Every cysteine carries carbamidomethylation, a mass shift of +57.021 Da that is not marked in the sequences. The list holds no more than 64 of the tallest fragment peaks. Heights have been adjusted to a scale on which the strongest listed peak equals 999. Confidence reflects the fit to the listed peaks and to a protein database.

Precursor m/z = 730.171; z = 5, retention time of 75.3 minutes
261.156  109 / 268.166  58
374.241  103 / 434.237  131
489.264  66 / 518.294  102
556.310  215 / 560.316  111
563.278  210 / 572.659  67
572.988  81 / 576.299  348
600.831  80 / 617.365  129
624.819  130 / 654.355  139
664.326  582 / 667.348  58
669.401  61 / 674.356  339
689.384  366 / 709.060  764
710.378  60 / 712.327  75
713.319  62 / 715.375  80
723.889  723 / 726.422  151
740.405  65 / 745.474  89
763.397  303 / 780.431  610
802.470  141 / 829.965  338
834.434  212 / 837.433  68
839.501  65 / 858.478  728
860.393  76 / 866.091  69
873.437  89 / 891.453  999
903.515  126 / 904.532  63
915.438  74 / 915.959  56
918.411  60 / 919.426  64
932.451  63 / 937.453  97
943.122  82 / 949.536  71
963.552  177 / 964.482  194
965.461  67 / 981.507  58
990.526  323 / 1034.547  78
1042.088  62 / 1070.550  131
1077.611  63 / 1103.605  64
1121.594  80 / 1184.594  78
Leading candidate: KAGAEVIGISSDADHTEFVKENNLSMTLLSDIGGK (fairly high)
Mods: none
Monoisotopic mass: 3645.8196 Da
Intensity explained: 19%
Bond coverage: 14 of 34
From protein: thioredoxin-dependent peroxiredoxin (Esi_0254_0022, D8LJF6)
Taxon: Ectocarpus siliculosus
Neutral mass: 3645.819 Da
Annotation: y3 = 261.156, y4 = 374.241, y5 = 489.264, b6 = 556.310, y6 = 576.299, b7 = 669.401, y7 = 689.384, b8 = 726.422, y8 = 802.470, b9 = 839.501, y9 = 903.515, b26+++ = 915.438, b19++ = 964.482, y10 = 1034.547, y11 = 1121.594
Another precursor seems to contribute: LDLAGRDLTDNLM[Oxidation]KVLTER (3+), giving y4 = 518.294, y5 = 617.365, b10 = 1070.550, b11 = 1184.594

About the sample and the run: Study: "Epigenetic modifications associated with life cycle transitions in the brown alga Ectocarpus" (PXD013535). Sample from Ectocarpus siliculosus. Conditions of this sample: strain: Ec32; material: histones from isolated nuclei; extract: acid-extracted histones, SDS-PAGE gel band, protease digest. Protein cleavage by trypsin. Tandem mass spectra were obtained on Q Exactive HF-X by means of HCD fragmentation.